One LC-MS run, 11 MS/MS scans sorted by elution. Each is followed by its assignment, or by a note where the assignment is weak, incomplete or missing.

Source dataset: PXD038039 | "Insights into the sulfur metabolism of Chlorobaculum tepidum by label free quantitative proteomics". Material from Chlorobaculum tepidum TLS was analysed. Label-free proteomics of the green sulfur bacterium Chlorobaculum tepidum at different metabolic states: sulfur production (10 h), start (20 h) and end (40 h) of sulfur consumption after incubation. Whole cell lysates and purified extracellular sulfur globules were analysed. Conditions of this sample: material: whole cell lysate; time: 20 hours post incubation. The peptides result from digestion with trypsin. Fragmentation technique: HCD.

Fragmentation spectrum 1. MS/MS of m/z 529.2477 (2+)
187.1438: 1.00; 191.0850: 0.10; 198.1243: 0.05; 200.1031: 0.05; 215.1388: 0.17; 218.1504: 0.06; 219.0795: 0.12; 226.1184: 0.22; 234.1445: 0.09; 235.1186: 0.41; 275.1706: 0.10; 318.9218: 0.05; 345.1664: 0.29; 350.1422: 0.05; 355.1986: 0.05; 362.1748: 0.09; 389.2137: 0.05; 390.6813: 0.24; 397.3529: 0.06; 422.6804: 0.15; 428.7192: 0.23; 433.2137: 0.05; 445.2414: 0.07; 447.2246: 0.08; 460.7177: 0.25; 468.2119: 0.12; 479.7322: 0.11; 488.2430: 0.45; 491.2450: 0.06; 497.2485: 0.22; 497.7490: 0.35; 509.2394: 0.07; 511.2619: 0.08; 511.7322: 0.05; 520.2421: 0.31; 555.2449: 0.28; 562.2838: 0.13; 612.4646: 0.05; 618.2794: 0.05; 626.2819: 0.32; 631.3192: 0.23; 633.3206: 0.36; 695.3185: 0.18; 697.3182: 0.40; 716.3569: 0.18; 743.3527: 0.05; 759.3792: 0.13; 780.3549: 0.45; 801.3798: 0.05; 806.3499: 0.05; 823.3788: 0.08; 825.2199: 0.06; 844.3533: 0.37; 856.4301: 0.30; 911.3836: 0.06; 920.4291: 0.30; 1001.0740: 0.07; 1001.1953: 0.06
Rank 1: HPQWSM(+15.99)GAK [secure, 99%]
Chemical formula: C46H68N14O13S; Error: -0.2 ppm
Peak assignments:
y2 218.1504
b2 235.1186
y3 275.1706
b3-H2O 345.1664
y8-CH4SO++ 428.7192
y5-CH4SO 445.2414
y8++ 460.7177
p-CH4SO++ 497.2485
y5 509.2394
p-H2O++ 520.2421
b5-H2O 618.2794
y6-CH4SO 631.3192
y6 695.3185
y7-CH4SO 759.3792
y7-NH3 806.3499
y7 823.3788
y8-CH4SO 856.4301
b8 911.3836
y8 920.4291
Another precursor seems to contribute: TLM(+15.99)AASSM(+15.99)SK [z=2] - b2 215.1388, y2 234.1445, b3 362.1748, b4 433.2137, y4 468.2119, y5 555.2449, y6 626.2819, y7 697.3182, y8 844.3533

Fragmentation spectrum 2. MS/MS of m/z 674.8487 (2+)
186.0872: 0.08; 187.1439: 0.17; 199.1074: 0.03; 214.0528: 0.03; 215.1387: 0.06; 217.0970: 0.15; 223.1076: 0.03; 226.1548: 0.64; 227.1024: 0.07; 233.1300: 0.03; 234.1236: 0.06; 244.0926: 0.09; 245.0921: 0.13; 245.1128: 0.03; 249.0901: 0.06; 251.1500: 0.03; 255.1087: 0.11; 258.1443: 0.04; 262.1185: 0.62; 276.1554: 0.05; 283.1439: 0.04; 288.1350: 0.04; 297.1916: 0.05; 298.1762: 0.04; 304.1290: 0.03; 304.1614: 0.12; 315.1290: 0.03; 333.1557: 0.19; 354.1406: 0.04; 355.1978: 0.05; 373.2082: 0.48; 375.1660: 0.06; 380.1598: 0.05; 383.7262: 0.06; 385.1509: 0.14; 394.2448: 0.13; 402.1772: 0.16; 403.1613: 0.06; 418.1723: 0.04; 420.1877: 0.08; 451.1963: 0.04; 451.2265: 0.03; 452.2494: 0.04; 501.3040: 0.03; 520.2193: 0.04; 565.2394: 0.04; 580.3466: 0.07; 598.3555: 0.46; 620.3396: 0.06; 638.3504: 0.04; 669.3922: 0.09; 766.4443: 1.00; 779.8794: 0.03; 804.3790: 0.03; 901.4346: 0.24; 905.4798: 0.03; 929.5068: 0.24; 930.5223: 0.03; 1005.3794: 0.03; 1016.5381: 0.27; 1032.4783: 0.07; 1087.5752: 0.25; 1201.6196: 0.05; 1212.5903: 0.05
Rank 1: MAAM(+15.99)TVANSPLVK [uncertain, 50%]; or M(+15.99)AAMTVANSPLVK [outside chance, 5%]
The doubt is over which residue is modified.
Peak assignments for the leading candidate: -

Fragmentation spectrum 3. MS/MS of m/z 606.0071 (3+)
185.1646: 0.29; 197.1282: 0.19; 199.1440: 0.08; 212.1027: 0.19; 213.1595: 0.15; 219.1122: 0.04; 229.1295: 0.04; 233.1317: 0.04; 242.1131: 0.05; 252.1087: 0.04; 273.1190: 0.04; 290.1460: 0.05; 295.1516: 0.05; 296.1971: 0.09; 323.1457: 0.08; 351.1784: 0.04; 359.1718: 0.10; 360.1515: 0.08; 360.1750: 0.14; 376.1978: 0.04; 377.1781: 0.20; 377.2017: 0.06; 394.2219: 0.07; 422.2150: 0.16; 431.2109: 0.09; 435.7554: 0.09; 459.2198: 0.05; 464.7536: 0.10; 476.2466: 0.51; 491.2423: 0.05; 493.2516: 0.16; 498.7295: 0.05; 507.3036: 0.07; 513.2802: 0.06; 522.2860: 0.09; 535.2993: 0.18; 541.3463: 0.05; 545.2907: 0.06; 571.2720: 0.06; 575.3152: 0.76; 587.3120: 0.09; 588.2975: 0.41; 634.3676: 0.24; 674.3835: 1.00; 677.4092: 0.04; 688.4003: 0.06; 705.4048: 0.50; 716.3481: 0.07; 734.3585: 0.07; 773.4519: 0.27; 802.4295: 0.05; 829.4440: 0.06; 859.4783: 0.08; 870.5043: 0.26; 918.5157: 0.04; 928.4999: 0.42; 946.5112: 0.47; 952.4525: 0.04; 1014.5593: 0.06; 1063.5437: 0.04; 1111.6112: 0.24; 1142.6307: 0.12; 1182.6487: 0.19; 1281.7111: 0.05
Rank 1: VLAGGHVAPGSPVVVVSDR [secure, 99%]
Chemical formula: C80H134N24O24; Error: -0.4 ppm
Peak assignments:
a2 185.1646
internal PV 197.1282
internal VV 199.1440
b2 213.1595
internal PGS 242.1131
internal GGH 252.1087
y2-NH3 273.1190
y2 290.1460
internal PVV 296.1971
internal AGGH 323.1457
internal GGHV 351.1784
y3-H2O 359.1718
y3-NH3 360.1515
y3 377.1781
y8++ 435.7554
y4-NH3 459.2198
b11-H2O++ 464.7536
y4 476.2466
a6 507.3036
b12-H2O++ 513.2802
b12++ 522.2860
b6 535.2993
y5 575.3152
b7 634.3676
y6 674.3835
a8 677.4092
b8 705.4048
y7 773.4519
y17++ 802.4295
b10 859.4783
y8 870.5043
a11 918.5157
b11-H2O 928.4999
b11 946.5112
y10 1014.5593
y11 1111.6112
b13 1142.6307
y12 1182.6487
y13 1281.7111

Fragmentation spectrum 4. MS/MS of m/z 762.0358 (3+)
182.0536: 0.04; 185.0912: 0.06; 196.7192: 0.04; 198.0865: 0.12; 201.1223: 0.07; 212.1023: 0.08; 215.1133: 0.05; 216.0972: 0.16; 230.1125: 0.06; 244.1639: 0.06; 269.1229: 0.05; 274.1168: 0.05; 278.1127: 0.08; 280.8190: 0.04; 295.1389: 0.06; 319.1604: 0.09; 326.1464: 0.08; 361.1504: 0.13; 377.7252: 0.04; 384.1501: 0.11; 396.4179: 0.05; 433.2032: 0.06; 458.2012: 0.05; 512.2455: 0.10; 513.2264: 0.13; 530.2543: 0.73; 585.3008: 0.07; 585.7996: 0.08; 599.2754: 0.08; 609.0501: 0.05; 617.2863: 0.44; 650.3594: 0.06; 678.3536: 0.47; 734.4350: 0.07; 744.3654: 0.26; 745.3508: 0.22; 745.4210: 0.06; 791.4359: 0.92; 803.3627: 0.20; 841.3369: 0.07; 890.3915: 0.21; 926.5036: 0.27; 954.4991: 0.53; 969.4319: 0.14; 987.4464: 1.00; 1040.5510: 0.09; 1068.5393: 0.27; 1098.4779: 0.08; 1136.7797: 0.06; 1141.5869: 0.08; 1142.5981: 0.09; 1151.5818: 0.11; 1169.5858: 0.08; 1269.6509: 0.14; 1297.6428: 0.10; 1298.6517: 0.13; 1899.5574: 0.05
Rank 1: RLTYSGIYNTQPSWSPNGDK [secure, 99%]
Chemical formula: C101H150N28O33; Error: -2.8 ppm
Peak assignments:
internal PS 185.0912
internal NT-H2O 198.0865
internal PN 212.1023
internal NT 216.0972
internal TQ 230.1125
internal PNG 269.1229
internal SW 274.1168
internal YN 278.1127
y3 319.1604
internal SWS 361.1504
internal PNGD 384.1501
y4 433.2032
internal PSWS 458.2012
y5-H2O 512.2455
y5-NH3 513.2264
y5 530.2543
b10++ 585.3008
b10++ isotope 585.7996
y6-H2O 599.2754
y6 617.2863
a6 650.3594
b6 678.3536
b7 791.4359
y7 803.3627
y8 890.3915
a8 926.5036
b8 954.4991
y9-H2O 969.4319
y9 987.4464
a9 1040.5510
b9 1068.5393
y10-NH3 1098.4779
a10 1141.5869
a10 isotope 1142.5981
b10-H2O 1151.5818
b10 1169.5858
a11 1269.6509
b11 1297.6428
b11 isotope 1298.6517

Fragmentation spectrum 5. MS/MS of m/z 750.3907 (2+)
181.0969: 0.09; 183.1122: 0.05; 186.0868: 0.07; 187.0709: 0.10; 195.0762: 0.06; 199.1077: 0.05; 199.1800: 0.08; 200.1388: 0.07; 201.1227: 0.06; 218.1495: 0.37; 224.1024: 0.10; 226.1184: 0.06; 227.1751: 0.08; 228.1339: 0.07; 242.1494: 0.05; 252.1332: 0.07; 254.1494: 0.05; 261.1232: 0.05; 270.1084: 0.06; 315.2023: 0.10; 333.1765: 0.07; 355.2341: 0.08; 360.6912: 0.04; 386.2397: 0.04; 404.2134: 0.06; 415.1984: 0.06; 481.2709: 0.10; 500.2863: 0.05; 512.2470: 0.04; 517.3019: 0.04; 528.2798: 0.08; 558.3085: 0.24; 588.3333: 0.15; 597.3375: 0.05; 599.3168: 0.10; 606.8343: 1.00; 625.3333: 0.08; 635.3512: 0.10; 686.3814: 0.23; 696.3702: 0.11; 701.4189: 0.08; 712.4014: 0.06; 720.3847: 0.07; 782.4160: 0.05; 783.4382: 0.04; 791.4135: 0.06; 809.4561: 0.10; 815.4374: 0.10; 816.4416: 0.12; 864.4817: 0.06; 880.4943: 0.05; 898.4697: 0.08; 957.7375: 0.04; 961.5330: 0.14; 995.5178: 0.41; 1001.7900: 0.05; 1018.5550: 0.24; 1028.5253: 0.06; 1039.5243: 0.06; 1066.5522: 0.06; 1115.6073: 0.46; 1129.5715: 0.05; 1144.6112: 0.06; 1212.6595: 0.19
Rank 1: EGTPPGPYIALADAK [secure, 99%]
Chemical formula: C68H106N16O22; Error: +0.1 ppm
Peak assignments:
internal TP-H2O 181.0969
b2 187.0709
internal TP 199.1077
y2-H2O 200.1388
y2-NH3 201.1227
y2 218.1495
internal PPG 252.1332
internal PY 261.1232
b3-H2O 270.1084
y3 333.1765
y4 404.2134
internal PGPY 415.1984
y9++ 481.2709
internal PPGPY 512.2470
y5 517.3019
internal PGPYI 528.2798
y11++ 558.3085
y6 588.3333
internal PGPYIA 599.3168
y12++ 606.8343
internal PPGPYI 625.3333
y7 701.4189
y8 864.4817
y9 961.5330
y10 1018.5550
y11 1115.6073
y12 1212.6595
Another precursor seems to contribute: LLQVQTPQGFAPAK [z=2] - b2 227.1751, y3 315.2023, b3 355.2341, y4 386.2397, y8 815.4374

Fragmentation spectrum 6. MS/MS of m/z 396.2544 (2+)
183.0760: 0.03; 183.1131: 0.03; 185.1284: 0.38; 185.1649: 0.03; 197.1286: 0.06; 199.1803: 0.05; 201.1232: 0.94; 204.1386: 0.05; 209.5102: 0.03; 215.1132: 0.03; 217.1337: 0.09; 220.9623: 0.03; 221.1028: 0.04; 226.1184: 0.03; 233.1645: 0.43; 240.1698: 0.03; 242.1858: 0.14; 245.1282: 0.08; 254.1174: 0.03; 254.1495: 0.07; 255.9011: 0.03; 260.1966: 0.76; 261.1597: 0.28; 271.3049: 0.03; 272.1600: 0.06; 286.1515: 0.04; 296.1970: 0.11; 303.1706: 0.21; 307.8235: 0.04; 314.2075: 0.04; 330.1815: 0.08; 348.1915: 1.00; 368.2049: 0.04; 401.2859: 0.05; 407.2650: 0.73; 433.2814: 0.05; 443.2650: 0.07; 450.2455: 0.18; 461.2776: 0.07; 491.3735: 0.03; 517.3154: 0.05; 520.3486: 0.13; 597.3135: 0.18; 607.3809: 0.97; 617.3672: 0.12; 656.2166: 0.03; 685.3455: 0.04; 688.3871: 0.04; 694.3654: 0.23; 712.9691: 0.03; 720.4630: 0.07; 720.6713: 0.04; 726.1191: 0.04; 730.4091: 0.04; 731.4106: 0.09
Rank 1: ALSIFLK [secure, 99%]
Chemical formula: C39H66N8O9; Error: -1.3 ppm
Peak assignments:
b2 185.1284
y2-H2O 242.1858
b3-H2O 254.1495
y2 260.1966
b3 272.1600
internal LSI-H2O 296.1970
internal LSI 314.2075
internal SIF-H2O 330.1815
internal SIF 348.1915
y3 407.2650
internal LSIF 461.2776
y4 520.3486
y5 607.3809
y6 720.4630

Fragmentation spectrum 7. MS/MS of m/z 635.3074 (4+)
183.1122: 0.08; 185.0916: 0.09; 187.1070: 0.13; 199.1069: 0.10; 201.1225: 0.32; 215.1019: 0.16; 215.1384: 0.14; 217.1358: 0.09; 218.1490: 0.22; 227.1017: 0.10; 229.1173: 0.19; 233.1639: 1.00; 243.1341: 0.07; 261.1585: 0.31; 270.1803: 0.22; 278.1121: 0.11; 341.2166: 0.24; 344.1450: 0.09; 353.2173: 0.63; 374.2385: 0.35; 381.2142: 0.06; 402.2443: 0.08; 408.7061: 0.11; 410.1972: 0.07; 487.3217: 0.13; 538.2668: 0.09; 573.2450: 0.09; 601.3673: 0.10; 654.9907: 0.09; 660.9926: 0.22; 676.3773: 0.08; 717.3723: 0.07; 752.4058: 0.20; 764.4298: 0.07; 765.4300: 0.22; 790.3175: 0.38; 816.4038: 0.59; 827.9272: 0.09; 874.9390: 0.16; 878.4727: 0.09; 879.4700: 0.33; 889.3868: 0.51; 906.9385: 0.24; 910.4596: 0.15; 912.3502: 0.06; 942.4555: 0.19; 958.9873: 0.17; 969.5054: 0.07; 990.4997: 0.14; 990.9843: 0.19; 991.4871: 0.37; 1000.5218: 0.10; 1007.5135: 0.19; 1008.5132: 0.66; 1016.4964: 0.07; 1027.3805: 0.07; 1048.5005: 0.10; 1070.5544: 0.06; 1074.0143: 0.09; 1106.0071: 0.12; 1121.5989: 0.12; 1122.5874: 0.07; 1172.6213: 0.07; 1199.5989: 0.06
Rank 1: VDLDDPASYEVLRDEIM(+15.99)REEK [probable, 90%]
Chemical formula: C107H172N28O41S; Error: +1.9 ppm
Peak assignments:
a2 187.1070
b2 215.1019
y16+++ 660.9926
y11++ 717.3723
y14-CH4SO++ 874.9390
y14++ 906.9385
y15-CH4SO++ 910.4596
y15++ 942.4555
y16-CH4SO++ 958.9873
y16++ 990.9843
y16++ isotope 991.4871
y17-CH4SO++ 1016.4964
y17++ 1048.5005
y18-CH4SO++ 1074.0143
y18++ 1106.0071

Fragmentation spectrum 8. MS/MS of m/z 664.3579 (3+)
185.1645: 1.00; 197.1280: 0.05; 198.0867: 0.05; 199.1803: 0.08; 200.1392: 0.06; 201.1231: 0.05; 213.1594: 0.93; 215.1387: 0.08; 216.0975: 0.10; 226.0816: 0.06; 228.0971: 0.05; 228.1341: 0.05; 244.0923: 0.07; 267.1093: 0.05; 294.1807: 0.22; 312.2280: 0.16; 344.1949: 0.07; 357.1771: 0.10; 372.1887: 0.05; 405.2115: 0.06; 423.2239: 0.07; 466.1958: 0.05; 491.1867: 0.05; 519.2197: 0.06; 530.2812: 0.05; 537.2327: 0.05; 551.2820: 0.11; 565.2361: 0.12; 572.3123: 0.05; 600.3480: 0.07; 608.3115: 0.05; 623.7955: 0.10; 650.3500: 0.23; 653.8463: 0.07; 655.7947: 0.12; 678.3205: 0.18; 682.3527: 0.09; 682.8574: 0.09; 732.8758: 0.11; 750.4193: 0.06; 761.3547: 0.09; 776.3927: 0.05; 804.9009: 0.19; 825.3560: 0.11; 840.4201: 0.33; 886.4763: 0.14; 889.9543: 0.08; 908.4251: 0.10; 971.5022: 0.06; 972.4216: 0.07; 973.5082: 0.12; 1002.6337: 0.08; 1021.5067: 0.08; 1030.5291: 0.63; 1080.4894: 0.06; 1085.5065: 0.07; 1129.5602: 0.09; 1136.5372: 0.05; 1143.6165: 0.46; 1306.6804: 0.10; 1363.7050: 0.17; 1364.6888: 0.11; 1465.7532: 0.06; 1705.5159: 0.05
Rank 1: VLVAGSTGYIGSHVVQEFK [secure, 99%]
Chemical formula: C91H143N23O27; Error: -0.3 ppm
Peak assignments:
a2 185.1645
internal AGS-H2O 198.0867
internal VQ-CO 200.1392
b2 213.1594
internal AGS 216.0975
internal VQ 228.1341
y2 294.1807
b3 312.2280
internal VQE 357.1771
y3-H2O 405.2115
y3 423.2239
y4 551.2820
y10++ 572.3123
y5 650.3500
y11++ 653.8463
y12++ 682.3527
y12++ isotope 682.8574
y13++ 732.8758
y14++ 776.3927
y15++ 804.9009
y16++ 840.4201
y7 886.4763
y17++ 889.9543
y8 973.5082
y9 1030.5291
y10 1143.6165
y11 1306.6804
y12 1363.7050

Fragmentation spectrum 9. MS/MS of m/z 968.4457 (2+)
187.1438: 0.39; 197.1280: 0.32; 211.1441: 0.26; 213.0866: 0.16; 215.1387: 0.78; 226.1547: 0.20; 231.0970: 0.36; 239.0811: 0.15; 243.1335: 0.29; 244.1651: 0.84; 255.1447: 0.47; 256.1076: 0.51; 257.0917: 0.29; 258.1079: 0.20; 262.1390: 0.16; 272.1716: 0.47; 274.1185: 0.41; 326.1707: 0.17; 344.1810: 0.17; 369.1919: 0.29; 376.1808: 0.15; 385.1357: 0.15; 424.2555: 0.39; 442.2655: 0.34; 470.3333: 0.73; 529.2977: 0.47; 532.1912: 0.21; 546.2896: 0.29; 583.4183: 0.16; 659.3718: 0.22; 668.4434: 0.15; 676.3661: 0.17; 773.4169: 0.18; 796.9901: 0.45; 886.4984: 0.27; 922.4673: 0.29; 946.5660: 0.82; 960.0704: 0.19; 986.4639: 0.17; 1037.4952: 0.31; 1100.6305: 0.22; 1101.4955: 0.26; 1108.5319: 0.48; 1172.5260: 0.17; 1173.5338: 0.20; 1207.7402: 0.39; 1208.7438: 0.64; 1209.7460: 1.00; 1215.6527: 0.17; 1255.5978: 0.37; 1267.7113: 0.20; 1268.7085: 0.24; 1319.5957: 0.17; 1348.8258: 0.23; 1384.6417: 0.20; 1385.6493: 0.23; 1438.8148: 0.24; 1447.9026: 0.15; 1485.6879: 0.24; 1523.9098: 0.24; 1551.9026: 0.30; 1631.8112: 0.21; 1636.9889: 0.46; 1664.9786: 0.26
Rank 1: WSLTEFADYM(+15.99)FSPTPK [secure, 99%]
Chemical formula: C91H126N18O27S; Error: +0.4 ppm
Peak assignments:
y2-H2O 226.1547
y2 244.1651
b2-H2O 256.1076
b2 274.1185
internal LTE-H2O 326.1707
internal LTE 344.1810
b3-H2O 369.1919
y4-H2O 424.2555
y4 442.2655
y5 529.2977
y6 676.3661
y8-CH4SO 922.4673
y8 986.4639
y9-CH4SO 1037.4952
y9 1101.4955
y10-CH4SO 1108.5319
y10 1172.5260
y10 isotope 1173.5338
y11-CH4SO 1255.5978
y11 1319.5957
y12-CH4SO 1384.6417
y12-CH4SO isotope 1385.6493
y13-CH4SO 1485.6879
Another precursor seems to contribute: ASM(+15.99)PGMMDTILNLGLNDK [z=2] - y2 262.1390, y3 376.1808, y5 546.2896, y6 659.3718, y7 773.4169, y8 886.4984, y10 1100.6305, y11 1215.6527, y15 1631.8112

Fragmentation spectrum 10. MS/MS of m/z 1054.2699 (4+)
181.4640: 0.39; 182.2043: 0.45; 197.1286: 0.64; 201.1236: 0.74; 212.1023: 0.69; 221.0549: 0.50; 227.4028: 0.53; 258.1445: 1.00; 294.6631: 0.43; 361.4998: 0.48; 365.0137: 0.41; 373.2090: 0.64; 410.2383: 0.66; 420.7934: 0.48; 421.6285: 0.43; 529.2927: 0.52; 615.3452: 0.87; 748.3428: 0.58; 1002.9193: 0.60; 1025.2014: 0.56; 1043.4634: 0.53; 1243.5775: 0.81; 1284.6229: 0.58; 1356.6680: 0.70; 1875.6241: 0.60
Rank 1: SIGVAEMDGHFVISFLEAPNPAANASMEEWTLALKNPVSA [uncertain, 60%]
Peak assignments:
b2 201.1236
b3 258.1445
y4 373.2090
b5-H2O 410.2383
y6 615.3452
b12 1243.5775
b13 1356.6680

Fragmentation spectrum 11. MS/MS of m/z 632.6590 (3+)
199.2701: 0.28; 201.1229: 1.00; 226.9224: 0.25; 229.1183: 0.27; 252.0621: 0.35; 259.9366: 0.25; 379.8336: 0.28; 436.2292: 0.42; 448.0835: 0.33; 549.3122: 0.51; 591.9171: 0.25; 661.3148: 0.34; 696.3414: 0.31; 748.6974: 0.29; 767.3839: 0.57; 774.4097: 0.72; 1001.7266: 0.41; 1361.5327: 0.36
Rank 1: DINIAFVNELAM(+15.99)IFNR [probable, 90%]
Chemical formula: C85H134N22O25S; Error: -3.1 ppm
Peak assignments:
a2 201.1229
b2 229.1183
y3 436.2292
y4 549.3122
y5 696.3414
y6 767.3839